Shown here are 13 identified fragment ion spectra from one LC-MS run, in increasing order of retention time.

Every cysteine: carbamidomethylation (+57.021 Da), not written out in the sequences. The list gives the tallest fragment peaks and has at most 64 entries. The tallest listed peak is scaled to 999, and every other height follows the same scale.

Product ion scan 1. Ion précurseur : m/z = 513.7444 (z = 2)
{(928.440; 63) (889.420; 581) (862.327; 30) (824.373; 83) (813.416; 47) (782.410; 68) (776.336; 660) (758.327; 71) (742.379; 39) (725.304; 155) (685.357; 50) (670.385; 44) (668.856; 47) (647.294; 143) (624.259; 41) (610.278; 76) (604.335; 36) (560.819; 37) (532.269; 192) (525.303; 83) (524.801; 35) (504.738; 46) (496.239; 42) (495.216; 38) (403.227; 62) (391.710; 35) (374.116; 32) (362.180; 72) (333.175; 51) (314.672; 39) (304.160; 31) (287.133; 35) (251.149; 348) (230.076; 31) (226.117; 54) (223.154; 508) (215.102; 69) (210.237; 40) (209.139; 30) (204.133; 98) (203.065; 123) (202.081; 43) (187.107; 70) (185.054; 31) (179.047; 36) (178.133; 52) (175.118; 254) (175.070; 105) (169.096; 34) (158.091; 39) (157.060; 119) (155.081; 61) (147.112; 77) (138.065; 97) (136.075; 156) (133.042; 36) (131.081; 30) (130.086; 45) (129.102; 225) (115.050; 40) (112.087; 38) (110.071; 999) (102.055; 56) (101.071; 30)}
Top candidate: HLEDEVER (prob. 0.99)
Chemical formula: C42H67N13O17
Calculated monoisotopic mass: 1025.4778 Da
Share of listed intensity explained: 60%
Source protein: Major antigen-like (LOC116302485, A0A6P8ILG1)
Protein positions: 637-644
Measured neutral mass: 1025.474 Da
Interpreted peaks: {"175.118": "y1", "304.160": "y2", "403.227": "y3", "532.269": "y4", "647.294": "y5", "776.336": "y6", "889.420": "y7", "251.149": "b2", "495.216": "b4", "624.259": "b5", "158.091": "y1-NH3", "287.133": "y2-NH3", "758.327": "y6-H2O", "362.180": "b3-H2O", "223.154": "a2", "504.738": "precursor-H2O^2", "374.116": "internal EDE", "102.055": "imm(E)", "110.071": "imm(H)", "112.087": "imm(R-NH3)"}

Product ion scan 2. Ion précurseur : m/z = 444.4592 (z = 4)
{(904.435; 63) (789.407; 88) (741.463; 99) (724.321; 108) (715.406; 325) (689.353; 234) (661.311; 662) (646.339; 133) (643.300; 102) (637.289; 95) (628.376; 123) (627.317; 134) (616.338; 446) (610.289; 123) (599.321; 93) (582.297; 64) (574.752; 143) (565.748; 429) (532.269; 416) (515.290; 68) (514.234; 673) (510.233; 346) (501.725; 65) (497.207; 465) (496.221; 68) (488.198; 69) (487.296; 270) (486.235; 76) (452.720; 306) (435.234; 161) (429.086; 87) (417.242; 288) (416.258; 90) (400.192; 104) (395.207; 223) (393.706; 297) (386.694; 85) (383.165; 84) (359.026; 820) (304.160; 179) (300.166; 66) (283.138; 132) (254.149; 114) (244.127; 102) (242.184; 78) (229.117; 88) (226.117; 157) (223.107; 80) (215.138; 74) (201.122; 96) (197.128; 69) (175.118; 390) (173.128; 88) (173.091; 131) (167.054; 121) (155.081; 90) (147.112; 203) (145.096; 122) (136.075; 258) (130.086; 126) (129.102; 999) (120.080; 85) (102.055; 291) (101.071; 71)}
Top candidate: QRDNLEDDKEDLER (prob. 0.99)
Chemical formula: C70H115N23O31
Calculated monoisotopic mass: 1773.8129 Da
Share of listed intensity explained: 50%
Source protein: Rootletin-like isoform X1 (LOC116290534, A0A6P8HCS5)
Protein positions: 685-698
Measured neutral mass: 1773.808 Da
Interpreted peaks: {"175.118": "y1", "304.160": "y2", "417.242": "y3", "532.269": "y4", "661.311": "y5", "789.407": "y6", "395.207": "y6^2", "904.435": "y7", "452.720": "y7^2", "510.233": "y8^2", "574.752": "y9^2", "400.192": "b3", "514.234": "b4", "627.317": "b5", "643.300": "y5-H2O", "386.694": "y6-NH3^2", "501.725": "y8-NH3^2", "565.748": "y9-H2O^2", "383.165": "b3-NH3", "496.221": "b4-H2O", "497.207": "b4-NH3", "610.289": "b5-NH3", "101.071": "a1", "486.235": "a4", "599.321": "a5", "201.122": "internal DL-CO", "229.117": "internal DL", "244.127": "internal DK", "488.198": "internal EDDK", "102.055": "imm(E)"}

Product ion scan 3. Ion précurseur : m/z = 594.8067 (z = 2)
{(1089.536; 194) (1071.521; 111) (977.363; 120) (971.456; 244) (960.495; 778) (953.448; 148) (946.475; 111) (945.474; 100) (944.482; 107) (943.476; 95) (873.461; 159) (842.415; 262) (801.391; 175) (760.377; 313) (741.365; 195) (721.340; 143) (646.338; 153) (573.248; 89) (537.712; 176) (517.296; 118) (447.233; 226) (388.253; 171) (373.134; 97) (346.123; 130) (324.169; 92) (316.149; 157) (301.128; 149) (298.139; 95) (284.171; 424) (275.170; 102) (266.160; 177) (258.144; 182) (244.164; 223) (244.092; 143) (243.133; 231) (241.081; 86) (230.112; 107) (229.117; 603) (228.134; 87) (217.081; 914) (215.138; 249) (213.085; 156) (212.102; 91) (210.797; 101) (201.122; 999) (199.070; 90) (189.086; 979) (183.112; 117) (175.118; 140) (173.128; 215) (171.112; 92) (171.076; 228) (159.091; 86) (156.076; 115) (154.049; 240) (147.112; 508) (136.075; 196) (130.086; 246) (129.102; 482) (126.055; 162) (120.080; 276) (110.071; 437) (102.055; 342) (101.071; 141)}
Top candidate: VESLNEELQK (prob. 0.99)
Chemical formula: C50H85N13O20
Calculated monoisotopic mass: 1187.6034 Da
Share of listed intensity explained: 41%
Source protein: Optineurin-like isoform X1 (LOC116301237, A0A6P8IH05)
Protein positions: 320-329
Measured neutral mass: 1187.599 Da
Interpreted peaks: {"147.112": "y1", "275.170": "y2", "388.253": "y3", "517.296": "y4", "646.338": "y5", "760.377": "y6", "873.461": "y7", "960.495": "y8", "1089.536": "y9", "229.117": "b2", "316.149": "b3", "129.102": "y1-H2O", "130.086": "y1-NH3", "258.144": "y2-NH3", "943.476": "y8-NH3", "1071.521": "y9-H2O", "298.139": "b3-H2O", "201.122": "a2", "373.134": "internal NEE", "101.071": "imm(Q)", "102.055": "imm(E)", "944.482": "y8-NH3+i"}

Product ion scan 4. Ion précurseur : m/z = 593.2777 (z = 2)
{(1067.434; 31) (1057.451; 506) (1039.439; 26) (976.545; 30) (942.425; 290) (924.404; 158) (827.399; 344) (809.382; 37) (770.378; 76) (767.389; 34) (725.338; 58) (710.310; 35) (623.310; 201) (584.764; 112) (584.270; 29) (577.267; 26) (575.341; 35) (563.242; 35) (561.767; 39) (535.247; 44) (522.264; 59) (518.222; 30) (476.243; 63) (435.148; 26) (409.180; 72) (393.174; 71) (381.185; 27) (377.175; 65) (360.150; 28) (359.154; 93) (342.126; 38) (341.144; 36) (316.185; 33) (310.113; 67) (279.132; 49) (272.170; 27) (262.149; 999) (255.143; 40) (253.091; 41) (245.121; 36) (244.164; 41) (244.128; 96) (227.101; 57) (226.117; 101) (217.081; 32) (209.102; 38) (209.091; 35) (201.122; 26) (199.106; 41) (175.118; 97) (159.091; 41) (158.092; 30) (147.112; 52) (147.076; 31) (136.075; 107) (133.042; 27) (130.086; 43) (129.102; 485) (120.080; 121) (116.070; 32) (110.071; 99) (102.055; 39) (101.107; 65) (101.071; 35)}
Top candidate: KDDGFFVDSR (prob. 0.99)
Chemical formula: C52H76N14O18
Calculated monoisotopic mass: 1184.5462 Da
Share of listed intensity explained: 66%
Source protein: Metalloendopeptidase (LOC116297204, A0A6P8I0J0)
Protein positions: 184-193
Measured neutral mass: 1184.541 Da
Interpreted peaks: {"175.118": "y1", "262.149": "y2", "377.175": "y3", "476.243": "y4", "623.310": "y5", "770.378": "y6", "827.399": "y7", "942.425": "y8", "1057.451": "y9", "244.128": "b2", "359.154": "b3", "563.242": "b5", "710.310": "b6", "809.382": "b7", "924.404": "b8", "158.092": "y1-NH3", "245.121": "y2-NH3", "360.150": "y3-NH3", "1039.439": "y9-H2O", "226.117": "b2-H2O", "227.101": "b2-NH3", "341.144": "b3-H2O", "342.126": "b3-NH3", "101.107": "a1", "535.247": "a5", "584.270": "precursor-H2O^2", "584.764": "precursor-NH3^2", "435.148": "internal DDGF", "120.080": "imm(F)"}

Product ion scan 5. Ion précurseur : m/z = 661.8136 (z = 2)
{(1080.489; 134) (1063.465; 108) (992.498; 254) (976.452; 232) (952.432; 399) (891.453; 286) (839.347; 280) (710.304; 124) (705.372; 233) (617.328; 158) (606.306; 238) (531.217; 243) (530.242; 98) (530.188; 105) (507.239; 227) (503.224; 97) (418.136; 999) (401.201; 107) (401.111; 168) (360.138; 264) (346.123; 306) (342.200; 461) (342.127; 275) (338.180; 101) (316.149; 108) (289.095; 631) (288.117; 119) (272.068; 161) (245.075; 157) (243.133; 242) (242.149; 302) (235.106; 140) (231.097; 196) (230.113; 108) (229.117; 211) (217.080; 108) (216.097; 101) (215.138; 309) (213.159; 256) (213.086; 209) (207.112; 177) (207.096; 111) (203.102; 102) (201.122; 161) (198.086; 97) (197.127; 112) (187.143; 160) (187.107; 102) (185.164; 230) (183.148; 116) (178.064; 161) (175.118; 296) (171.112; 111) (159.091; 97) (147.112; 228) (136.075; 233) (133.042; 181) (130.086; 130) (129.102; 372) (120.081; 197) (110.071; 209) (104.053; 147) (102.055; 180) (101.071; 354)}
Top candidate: DSQTWVVSSADK (prob. 0.90)
Chemical formula: C56H87N15O22
Calculated monoisotopic mass: 1321.6150 Da
Share of listed intensity explained: 19%
Source protein: Epidermal growth factor receptor substrate 15-like 1 isoform X1 (LOC116308367, A0A6P8J4M2)
Protein positions: 247-258
Measured neutral mass: 1321.613 Da
Interpreted peaks: {"147.112": "y1", "507.239": "y5", "606.306": "y6", "705.372": "y7", "891.453": "y8", "992.498": "y9", "129.102": "y1-H2O", "130.086": "y1-NH3", "316.149": "y3-NH3", "101.071": "imm(Q)", "159.091": "imm(W)"}

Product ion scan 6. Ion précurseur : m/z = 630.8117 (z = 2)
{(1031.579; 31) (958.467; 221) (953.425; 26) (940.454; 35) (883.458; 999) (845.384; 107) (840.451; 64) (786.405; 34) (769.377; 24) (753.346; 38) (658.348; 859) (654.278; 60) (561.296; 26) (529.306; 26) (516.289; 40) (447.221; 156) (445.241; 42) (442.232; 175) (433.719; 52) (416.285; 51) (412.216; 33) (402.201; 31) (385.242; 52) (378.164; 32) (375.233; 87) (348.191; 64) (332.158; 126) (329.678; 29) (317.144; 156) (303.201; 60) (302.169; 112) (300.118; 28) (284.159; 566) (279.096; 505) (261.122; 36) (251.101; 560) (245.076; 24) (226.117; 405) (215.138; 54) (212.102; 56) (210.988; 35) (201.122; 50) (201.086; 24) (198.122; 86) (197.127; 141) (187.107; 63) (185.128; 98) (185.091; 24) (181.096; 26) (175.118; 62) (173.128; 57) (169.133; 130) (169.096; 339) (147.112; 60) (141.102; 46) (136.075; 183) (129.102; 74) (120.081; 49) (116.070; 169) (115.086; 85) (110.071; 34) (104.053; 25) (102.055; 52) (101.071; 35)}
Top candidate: DYVPQPADVTR (prob. 0.99)
Chemical formula: C55H85N15O19
Calculated monoisotopic mass: 1259.6146 Da
Share of listed intensity explained: 62%
Source protein: Tight junction protein ZO-1-like isoform X1 (LOC116307187, A0A6P8J083)
Protein positions: 594-604
Measured neutral mass: 1259.609 Da
Interpreted peaks: {"175.118": "y1", "375.233": "y3", "561.296": "y5", "658.348": "y6", "329.678": "y6^2", "786.405": "y7", "883.458": "y8", "442.232": "y8^2", "279.096": "b2", "378.164": "b3", "769.377": "y7-NH3", "433.719": "y8-NH3^2", "753.346": "b7-H2O", "251.101": "a2", "141.102": "internal PA-CO", "169.096": "internal PA", "169.133": "internal VP-CO", "173.128": "internal VT-CO", "197.127": "internal VP", "198.122": "internal PQ-CO", "201.122": "internal VT", "226.117": "internal PQ", "101.071": "imm(Q)", "136.075": "imm(Y)"}

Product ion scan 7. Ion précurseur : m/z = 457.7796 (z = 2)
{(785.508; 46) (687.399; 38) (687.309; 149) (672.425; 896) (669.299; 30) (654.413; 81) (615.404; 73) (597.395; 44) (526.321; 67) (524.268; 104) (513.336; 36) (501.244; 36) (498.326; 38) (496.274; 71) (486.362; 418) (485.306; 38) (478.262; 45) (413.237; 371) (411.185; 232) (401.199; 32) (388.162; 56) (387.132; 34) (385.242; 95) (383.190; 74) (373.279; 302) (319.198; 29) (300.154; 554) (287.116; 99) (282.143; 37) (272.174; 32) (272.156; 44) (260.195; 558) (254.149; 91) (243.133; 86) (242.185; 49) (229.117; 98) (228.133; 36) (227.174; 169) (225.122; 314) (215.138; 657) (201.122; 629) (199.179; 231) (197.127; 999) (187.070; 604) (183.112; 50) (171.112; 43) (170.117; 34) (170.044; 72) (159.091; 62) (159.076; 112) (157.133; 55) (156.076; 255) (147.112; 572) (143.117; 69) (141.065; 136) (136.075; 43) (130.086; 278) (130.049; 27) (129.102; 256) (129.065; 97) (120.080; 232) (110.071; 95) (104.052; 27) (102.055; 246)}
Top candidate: ELGEIIIK (prob. 0.99)
Chemical formula: C42H75N9O13
Calculated monoisotopic mass: 913.5484 Da
Share of listed intensity explained: 65%
Source protein: EF-hand calcium-binding domain-containing protein 1-like (LOC116296882, A0A6P8I007)
Protein positions: 145-152
Measured neutral mass: 913.545 Da
Interpreted peaks: {"147.112": "y1", "260.195": "y2", "373.279": "y3", "486.362": "y4", "615.404": "y5", "672.425": "y6", "785.508": "y7", "243.133": "b2", "300.154": "b3", "129.102": "y1-H2O", "130.086": "y1-NH3", "242.185": "y2-H2O", "597.395": "y5-H2O", "654.413": "y6-H2O", "225.122": "b2-H2O", "282.143": "b3-H2O", "411.185": "b4-H2O", "524.268": "b5-H2O", "102.055": "a1", "215.138": "a2", "272.156": "a3", "143.117": "internal LG-CO", "159.076": "internal GE-CO", "171.112": "internal LG", "187.070": "internal GE", "199.179": "internal II-CO", "227.174": "internal II", "413.237": "internal LGEI"}

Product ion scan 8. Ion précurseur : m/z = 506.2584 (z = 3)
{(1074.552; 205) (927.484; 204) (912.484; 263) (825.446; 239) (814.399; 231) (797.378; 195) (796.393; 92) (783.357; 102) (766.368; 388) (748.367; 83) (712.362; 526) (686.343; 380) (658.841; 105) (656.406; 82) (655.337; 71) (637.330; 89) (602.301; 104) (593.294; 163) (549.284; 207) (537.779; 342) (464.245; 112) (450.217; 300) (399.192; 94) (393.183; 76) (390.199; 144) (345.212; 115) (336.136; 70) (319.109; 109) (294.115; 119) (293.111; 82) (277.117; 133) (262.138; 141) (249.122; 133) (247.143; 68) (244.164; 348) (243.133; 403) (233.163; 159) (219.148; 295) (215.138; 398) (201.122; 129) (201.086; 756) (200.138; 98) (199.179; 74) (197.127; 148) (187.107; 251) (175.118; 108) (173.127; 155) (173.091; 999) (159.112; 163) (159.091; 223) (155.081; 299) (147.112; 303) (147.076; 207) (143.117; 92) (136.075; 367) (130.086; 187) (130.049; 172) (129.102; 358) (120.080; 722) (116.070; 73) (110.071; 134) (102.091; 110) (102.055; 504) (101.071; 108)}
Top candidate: AELEFLQHVSTDK (prob. 0.99)
Chemical formula: C67H105N17O23
Calculated monoisotopic mass: 1515.7569 Da
Share of listed intensity explained: 61%
Source protein: Thimet oligopeptidase-like (LOC116297513, A0A6P8HZ08)
Protein positions: 67-79
Measured neutral mass: 1515.753 Da
Interpreted peaks: {"147.112": "y1", "262.138": "y2", "450.217": "y4", "549.284": "y5", "686.343": "y6", "814.399": "y7", "927.484": "y8", "464.245": "y8^2", "1074.552": "y9", "537.779": "y9^2", "602.301": "y10^2", "658.841": "y11^2", "201.086": "b2", "129.102": "y1-H2O", "130.086": "y1-NH3", "796.393": "y7-H2O", "797.378": "y7-NH3", "399.192": "y7-NH3^2", "593.294": "y10-H2O^2", "173.091": "a2", "159.112": "internal VS-CO", "187.107": "internal VS", "215.138": "internal EL-CO", "243.133": "internal EL", "249.122": "internal EF-CO", "277.117": "internal EF", "390.199": "internal LEF", "101.071": "imm(Q)", "102.055": "imm(E)", "110.071": "imm(H)", "120.080": "imm(F)"}

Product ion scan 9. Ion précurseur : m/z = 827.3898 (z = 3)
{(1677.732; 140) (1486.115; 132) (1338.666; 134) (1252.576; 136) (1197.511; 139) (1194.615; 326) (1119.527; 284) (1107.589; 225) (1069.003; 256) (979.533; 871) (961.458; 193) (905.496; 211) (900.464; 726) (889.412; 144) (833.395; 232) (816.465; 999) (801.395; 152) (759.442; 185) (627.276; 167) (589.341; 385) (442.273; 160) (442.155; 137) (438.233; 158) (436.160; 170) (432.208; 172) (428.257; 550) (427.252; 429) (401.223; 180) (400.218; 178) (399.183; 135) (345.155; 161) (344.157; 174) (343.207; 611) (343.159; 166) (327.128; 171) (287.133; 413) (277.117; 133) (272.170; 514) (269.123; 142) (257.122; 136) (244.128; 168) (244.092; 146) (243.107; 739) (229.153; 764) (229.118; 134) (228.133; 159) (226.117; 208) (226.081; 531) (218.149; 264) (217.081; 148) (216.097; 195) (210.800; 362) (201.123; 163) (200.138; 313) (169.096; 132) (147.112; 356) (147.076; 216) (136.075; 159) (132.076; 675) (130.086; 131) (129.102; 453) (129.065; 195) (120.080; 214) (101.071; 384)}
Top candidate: NQTSQQQLDDM[+15.9949]FKPVEDEIAK (prob. 0.90)
Chemical formula: C104H166N28O40S
Calculated monoisotopic mass: 2479.1537 Da
Share of listed intensity explained: 32%
Source protein: Talin-2-like (LOC116304195, A0A6P8IU60)
Protein positions: 966-986
Measured neutral mass: 2479.148 Da
Interpreted peaks: {"147.112": "y1", "218.149": "y2", "900.464": "y8", "833.395": "y14^2", "961.458": "y16^2", "1069.003": "y18^2", "1119.527": "y19^2", "243.107": "b2", "344.157": "b3", "1677.732": "b14", "129.102": "y1-H2O", "130.086": "y1-NH3", "200.138": "y2-H2O", "201.123": "y2-NH3", "226.081": "b2-NH3", "327.128": "b3-NH3", "101.071": "imm(Q)", "120.080": "imm(F)"}

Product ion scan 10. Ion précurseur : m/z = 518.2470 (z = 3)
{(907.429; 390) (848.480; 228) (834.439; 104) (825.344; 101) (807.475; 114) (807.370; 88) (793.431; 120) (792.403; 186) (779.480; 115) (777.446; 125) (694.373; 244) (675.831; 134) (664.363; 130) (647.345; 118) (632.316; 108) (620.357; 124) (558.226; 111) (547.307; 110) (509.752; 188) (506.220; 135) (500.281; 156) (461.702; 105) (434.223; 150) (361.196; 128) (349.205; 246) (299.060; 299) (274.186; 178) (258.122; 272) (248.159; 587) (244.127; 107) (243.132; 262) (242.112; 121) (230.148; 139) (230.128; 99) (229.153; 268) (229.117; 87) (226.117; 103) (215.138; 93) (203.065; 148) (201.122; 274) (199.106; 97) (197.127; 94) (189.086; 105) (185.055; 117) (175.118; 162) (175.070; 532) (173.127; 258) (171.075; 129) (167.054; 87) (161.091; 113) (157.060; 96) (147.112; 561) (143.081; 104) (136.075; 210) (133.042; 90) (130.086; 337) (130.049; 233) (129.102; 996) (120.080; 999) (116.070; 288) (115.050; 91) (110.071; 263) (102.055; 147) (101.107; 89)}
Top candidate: DSSGFEHVFLGETK (prob. 0.99)
Chemical formula: C69H101N17O24
Calculated monoisotopic mass: 1551.7205 Da
Share of listed intensity explained: 47%
Source protein: Uridylate-specific endoribonuclease (LOC116303178, A0A6P8INY2)
Protein positions: 165-178
Measured neutral mass: 1551.719 Da
Interpreted peaks: {"147.112": "y1", "248.159": "y2", "434.223": "y4", "547.307": "y5", "694.373": "y6", "793.431": "y7", "632.316": "y11^2", "675.831": "y12^2", "203.065": "b2", "129.102": "y1-H2O", "130.086": "y1-NH3", "230.148": "y2-H2O", "116.070": "y2-NH3^2", "185.055": "b2-H2O", "175.070": "a2", "101.107": "imm(K)", "102.055": "imm(E)", "110.071": "imm(H)", "120.080": "imm(F)"}

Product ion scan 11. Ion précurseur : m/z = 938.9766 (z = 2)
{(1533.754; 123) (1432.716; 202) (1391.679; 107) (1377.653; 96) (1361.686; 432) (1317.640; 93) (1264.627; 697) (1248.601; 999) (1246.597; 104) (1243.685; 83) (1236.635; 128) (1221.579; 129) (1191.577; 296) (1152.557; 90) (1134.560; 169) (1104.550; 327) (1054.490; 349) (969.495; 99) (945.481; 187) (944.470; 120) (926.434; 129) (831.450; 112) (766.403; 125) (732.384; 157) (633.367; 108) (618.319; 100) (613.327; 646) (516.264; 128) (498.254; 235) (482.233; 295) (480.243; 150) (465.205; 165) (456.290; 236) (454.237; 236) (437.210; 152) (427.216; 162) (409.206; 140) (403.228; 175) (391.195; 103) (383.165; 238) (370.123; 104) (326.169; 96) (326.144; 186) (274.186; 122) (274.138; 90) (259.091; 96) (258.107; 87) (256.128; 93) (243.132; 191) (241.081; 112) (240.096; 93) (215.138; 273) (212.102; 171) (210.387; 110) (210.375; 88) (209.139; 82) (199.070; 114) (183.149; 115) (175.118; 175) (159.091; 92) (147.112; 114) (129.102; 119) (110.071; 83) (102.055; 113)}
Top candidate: EITTALGSGSEVTLDEVR (prob. 0.99)
Chemical formula: C78H133N21O32
Calculated monoisotopic mass: 1875.9426 Da
Share of listed intensity explained: 45%
Source protein: Translin-associated factor X-interacting protein 1-like (LOC116297821, A0A6P8I067)
Protein positions: 637-654
Measured neutral mass: 1875.939 Da
Interpreted peaks: {"175.118": "y1", "274.186": "y2", "403.228": "y3", "732.384": "y6", "831.450": "y7", "1104.550": "y10", "1191.577": "y11", "1248.601": "y12", "1361.686": "y13", "1432.716": "y14", "1533.754": "y15", "243.132": "b2", "516.264": "b5", "1246.597": "b13", "613.327": "y5-H2O", "326.169": "b3-H2O", "427.216": "b4-H2O", "498.254": "b5-H2O", "102.055": "a1", "215.138": "a2", "256.128": "internal TTA-H2O", "274.138": "internal TTA"}

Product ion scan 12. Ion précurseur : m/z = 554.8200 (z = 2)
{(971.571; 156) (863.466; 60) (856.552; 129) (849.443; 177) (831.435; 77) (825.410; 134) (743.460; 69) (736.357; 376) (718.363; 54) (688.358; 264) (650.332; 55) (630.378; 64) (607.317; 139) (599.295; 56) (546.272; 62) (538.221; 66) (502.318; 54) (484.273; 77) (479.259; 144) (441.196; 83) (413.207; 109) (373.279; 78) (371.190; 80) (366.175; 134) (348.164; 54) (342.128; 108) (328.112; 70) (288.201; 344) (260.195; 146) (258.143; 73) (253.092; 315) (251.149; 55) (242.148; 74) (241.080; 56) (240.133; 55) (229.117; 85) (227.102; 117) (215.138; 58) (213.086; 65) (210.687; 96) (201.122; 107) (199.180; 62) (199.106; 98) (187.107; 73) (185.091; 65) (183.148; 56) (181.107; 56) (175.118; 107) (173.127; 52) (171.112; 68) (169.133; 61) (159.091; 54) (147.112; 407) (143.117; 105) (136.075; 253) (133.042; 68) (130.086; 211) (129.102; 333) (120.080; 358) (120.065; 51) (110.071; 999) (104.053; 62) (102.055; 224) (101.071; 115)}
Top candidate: HDLLQELLK (prob. 0.99)
Chemical formula: C50H85N13O15
Calculated monoisotopic mass: 1107.6288 Da
Share of listed intensity explained: 57%
Source protein: Caspase-8-like isoform X1 (LOC116304944, A0A6P8IUC4)
Protein positions: 88-96
Measured neutral mass: 1107.625 Da
Interpreted peaks: {"147.112": "y1", "260.195": "y2", "373.279": "y3", "502.318": "y4", "630.378": "y5", "743.460": "y6", "856.552": "y7", "971.571": "y8", "253.092": "b2", "366.175": "b3", "479.259": "b4", "240.133": "b4^2", "607.317": "b5", "736.357": "b6", "849.443": "b7", "129.102": "y1-H2O", "130.086": "y1-NH3", "348.164": "b3-H2O", "831.435": "b7-H2O", "201.122": "internal DL-CO", "229.117": "internal DL", "242.148": "internal LQ", "371.190": "internal LQE", "484.273": "internal LLQE", "101.071": "imm(Q)", "102.055": "imm(E)", "110.071": "imm(H)"}

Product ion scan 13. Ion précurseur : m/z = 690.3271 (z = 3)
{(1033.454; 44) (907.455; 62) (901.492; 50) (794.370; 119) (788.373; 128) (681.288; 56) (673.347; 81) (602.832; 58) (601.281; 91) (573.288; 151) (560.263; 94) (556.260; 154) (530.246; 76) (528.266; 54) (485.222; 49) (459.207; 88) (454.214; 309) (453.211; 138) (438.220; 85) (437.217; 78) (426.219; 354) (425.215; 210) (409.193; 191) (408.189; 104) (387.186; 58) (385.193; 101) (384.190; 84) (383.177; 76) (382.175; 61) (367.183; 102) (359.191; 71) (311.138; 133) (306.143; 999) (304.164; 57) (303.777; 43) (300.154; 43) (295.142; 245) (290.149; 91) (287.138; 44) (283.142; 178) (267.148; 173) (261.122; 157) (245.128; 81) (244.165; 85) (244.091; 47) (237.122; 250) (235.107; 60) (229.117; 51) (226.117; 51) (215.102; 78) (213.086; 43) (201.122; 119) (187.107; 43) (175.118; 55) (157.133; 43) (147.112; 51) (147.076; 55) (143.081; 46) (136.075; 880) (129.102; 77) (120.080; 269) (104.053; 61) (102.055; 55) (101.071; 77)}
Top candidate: KEMYEILENMDLSDNPK (prob. 0.90)
Chemical formula: C88H141N21O32S2
Calculated monoisotopic mass: 2067.9493 Da
Share of listed intensity explained: 25%
Source protein: Phytanoyl-CoA dioxygenase domain-containing protein 1-like (LOC116292520, A0A6P8HSR2)
Protein positions: 35-51
Measured neutral mass: 2067.959 Da
Interpreted peaks: {"147.112": "y1", "244.165": "y2", "237.122": "y4^2", "560.263": "y5", "673.347": "y6", "788.373": "y7", "1033.454": "y9", "681.288": "b5", "794.370": "b6", "907.455": "b7", "129.102": "y1-H2O", "102.055": "imm(E)", "104.053": "imm(M)", "136.075": "imm(Y)"}

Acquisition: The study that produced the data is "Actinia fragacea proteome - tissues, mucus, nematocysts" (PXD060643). Species sampled: Actinia fragacea. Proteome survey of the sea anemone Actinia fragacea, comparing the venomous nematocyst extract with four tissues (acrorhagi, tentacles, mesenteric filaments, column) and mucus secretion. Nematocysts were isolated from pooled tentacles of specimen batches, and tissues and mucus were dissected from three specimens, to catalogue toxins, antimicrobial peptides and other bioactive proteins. Experimental condition: extract: SDT buffer protein extract, trypsin digest. Digestion was done with trypsin. Setup: Q Exactive HF, HCD.